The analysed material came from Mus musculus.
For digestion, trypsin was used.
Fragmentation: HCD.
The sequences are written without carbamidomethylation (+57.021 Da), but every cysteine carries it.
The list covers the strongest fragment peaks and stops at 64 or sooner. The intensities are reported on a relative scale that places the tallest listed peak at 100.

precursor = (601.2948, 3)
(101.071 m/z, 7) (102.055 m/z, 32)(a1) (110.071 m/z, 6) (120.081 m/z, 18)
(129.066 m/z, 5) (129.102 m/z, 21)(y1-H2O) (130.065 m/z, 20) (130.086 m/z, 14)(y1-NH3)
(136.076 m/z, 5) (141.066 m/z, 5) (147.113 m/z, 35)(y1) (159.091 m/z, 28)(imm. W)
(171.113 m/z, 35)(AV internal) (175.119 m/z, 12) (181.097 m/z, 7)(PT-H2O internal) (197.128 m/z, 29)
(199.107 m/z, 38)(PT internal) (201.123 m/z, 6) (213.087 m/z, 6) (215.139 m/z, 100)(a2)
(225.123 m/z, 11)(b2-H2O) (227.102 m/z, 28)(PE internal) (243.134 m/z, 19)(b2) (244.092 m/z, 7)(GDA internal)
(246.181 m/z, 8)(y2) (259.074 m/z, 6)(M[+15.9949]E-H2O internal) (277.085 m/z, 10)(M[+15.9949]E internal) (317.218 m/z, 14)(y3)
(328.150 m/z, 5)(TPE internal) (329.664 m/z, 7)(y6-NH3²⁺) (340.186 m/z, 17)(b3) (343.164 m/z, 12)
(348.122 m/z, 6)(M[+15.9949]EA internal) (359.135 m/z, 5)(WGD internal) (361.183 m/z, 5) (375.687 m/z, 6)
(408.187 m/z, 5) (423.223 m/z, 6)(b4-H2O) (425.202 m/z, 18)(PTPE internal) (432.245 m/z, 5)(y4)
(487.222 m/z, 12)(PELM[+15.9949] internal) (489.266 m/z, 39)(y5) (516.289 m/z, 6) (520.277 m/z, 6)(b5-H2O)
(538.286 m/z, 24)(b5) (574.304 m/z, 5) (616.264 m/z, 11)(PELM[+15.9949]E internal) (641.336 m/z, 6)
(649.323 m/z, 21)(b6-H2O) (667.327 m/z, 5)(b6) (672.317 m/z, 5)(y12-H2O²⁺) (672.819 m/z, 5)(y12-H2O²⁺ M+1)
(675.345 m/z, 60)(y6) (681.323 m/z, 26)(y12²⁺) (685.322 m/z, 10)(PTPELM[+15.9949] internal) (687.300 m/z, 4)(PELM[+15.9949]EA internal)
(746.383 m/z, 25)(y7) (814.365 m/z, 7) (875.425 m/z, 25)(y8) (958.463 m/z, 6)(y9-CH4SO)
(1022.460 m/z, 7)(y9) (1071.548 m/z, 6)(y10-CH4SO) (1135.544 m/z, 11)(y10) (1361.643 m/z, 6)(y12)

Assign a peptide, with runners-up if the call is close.
ELPTPELM[+15.9949]EAWGDAVK
Estimated probability: 99%
Alternative assignments: none

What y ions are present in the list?
y1, y2, y3, y4, y5, y6, y7, y8, y9, y10 and y12.

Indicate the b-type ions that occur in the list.
b2, b3, b5 and b6.